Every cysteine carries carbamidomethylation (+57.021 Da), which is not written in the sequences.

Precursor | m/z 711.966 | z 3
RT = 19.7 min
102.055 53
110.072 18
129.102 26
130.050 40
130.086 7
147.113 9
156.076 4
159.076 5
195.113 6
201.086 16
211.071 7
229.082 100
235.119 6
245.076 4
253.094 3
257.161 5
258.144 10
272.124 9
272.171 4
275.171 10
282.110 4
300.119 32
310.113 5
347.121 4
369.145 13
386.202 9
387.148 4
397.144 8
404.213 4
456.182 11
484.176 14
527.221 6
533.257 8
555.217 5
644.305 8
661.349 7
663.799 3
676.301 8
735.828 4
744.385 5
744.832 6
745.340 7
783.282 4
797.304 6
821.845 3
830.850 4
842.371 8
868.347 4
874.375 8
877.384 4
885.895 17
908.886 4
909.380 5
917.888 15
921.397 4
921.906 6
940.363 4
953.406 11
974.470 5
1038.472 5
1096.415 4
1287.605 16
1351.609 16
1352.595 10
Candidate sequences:
#1 (+27.99)-AEASSGDHPTDTEM(+15.99)KEEQK	80%
Precursor neutral mass: 2132.876 Da
Fragment ions:
ion	m/z
y1	147.113
y2	275.171
y3	404.213
y4	533.257
y5	661.349
y8	1038.472
y11	1351.609
y11(2+)	676.301
y12(2+)	744.832
y14(2+)	830.850
y15(2+)	874.375
y16(2+)	917.888
y17(2+)	953.406
b2	229.082
b3	300.119
b4	387.148
b8	783.282
b11	1096.415
y1-18	129.102
y1-17	130.086
y2-18	257.161
y2-17	258.144
y3-18	386.202
y6-64	744.385
y8-64	974.470
y11-64	1287.605
y11-64(2+)	644.305
y12-18(2+)	735.828
y14-18(2+)	821.845
y15-64(2+)	842.371
y16-64(2+)	885.895
y16-18(2+)	908.886
y16-17(2+)	909.380
b2-18	211.071
b3-18	282.110
b4-18	369.145
a2	201.086
a3	272.124
internal AS	159.076
internal HP	235.119
internal DH	253.094
internal GDH	310.113
internal SSGD	347.121
internal SGDH	397.144
immonium E	102.055
immonium H	110.072

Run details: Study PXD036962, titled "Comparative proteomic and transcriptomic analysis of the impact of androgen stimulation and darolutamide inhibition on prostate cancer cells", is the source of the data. Sampled organism(s): Homo sapiens. Androgen-sensitive VCaP prostate cancer cells were stimulated with the synthetic androgen R1881 and treated with the AR antagonist darolutamide, and profiled by label-free proteomics at two time points. The study compares protein responses with transcript responses to androgen stimulation and AR inhibition. The sample: strain: VCaP; material: prostate cancer cell line. Proteins were subjected to digestion with trypsin. Note that the data were acquired on Q Exactive Plus with HCD fragmentation.